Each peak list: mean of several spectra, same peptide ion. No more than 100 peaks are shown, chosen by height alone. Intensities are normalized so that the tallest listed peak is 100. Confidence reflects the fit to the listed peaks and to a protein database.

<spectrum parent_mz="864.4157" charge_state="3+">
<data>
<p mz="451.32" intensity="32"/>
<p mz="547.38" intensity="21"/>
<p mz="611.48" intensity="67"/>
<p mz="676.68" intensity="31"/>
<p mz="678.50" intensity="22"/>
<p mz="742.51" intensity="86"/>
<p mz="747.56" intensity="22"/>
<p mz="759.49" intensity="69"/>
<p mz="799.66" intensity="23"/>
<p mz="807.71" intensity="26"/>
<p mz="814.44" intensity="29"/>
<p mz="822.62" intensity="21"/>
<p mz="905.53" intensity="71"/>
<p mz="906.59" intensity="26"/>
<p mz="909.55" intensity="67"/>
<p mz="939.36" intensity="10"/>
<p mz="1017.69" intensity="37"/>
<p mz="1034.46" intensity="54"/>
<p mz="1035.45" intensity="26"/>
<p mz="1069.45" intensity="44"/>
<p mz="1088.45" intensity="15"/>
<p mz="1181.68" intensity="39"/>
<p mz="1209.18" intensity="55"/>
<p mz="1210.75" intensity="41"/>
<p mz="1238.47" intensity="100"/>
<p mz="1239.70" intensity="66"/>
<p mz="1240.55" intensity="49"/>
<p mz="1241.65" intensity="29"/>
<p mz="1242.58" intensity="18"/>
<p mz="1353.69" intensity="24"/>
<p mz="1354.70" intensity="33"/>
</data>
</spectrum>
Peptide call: [+304.2054]-LEQAYC[+57.0215]GNIGFEYMHIADR - confident, 99%
PTMs: an iTRAQ 8-plex tag on the N-terminus and carbamidomethylation on C6
Formula: C107[13C]7H171N30[15N]O34S2
Calculated monoisotopic mass: 2590.2251 Da
Residues the ladder does not order: L1-E2, Q3-Y5, G7-N8, H15-D18
Peak annotations:
  1238.47 y10
  742.51 y6
  905.53 y7
  611.48 y5
  909.55 b5
  1209.18 b18²⁺
  1034.46 y8
  1069.45 b6
  1181.68 y9
  451.32 y11³⁺
  676.68 y11²⁺
  906.59 y7 M+1
  1035.45 y8 M+1
  1353.69 b9
  547.38 b2

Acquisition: Taxonomy: Arabidopsis thaliana. The fragments were produced by CID. Fragment tolerance: 0.5 m/z.